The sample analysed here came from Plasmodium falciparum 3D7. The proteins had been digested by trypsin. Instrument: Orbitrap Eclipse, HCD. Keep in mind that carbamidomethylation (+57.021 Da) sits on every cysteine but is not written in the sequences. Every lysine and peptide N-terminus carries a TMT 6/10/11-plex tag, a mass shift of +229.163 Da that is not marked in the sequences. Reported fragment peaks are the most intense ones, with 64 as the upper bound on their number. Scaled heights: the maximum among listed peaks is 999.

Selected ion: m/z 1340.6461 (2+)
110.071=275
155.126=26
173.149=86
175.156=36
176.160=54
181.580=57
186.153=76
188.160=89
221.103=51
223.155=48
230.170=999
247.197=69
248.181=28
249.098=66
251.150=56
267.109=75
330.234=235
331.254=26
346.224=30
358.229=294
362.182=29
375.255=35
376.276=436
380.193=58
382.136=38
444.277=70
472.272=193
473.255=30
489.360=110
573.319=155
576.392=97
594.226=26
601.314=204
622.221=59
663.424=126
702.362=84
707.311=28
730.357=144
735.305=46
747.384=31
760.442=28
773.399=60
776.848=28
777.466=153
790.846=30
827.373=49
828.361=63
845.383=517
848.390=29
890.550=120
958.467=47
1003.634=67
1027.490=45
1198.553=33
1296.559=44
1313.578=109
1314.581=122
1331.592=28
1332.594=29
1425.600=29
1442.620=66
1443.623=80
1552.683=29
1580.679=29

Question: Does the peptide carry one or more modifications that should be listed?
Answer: Yes. Modification list: phosphorylation on S7.

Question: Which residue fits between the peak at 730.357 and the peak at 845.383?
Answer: The interval measures 115.026 and matches aspartate (D), residue mass 115.027.

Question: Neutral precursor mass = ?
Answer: Multiplying (m/z − 1.00728) by 2 gives a neutral mass of 2679.278 Da.

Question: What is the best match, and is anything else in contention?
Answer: QNEEDIS(ph)GNDEHLLNSSIK [firm]

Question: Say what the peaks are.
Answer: cleaved tag = 230.17, b5 = 845.38, y1 = 376.28, b1 = 358.23, immonium H = 110.07, a1 = 330.23, b3 = 601.31, b2 = 472.27, a3 = 573.32, y5 = 777.47, b4 = 730.36, y4 = 663.42, b10-98 isotope = 1314.58, y6 = 890.55, y2 = 489.36, b10-98 = 1313.58, y3 = 576.39, a4 = 702.36, b11-98 isotope = 1443.62, int(EH) = 267.11, a2 = 444.28, y7 = 1003.63, b11-98 = 1442.62, int(EH-18) = 249.10, b5-17 = 828.36, int(EHL) = 380.19, int(HL) = 251.15, b5-18 = 827.37, int(HL-28) = 223.16, b6 = 958.47, b7-98 = 1027.49, int(DEH) = 382.14, b9-98 = 1198.55, int(EHL-18) = 362.18, y5-17 = 760.44

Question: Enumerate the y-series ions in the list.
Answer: y1, y2, y3, y4, y5, y6 and y7.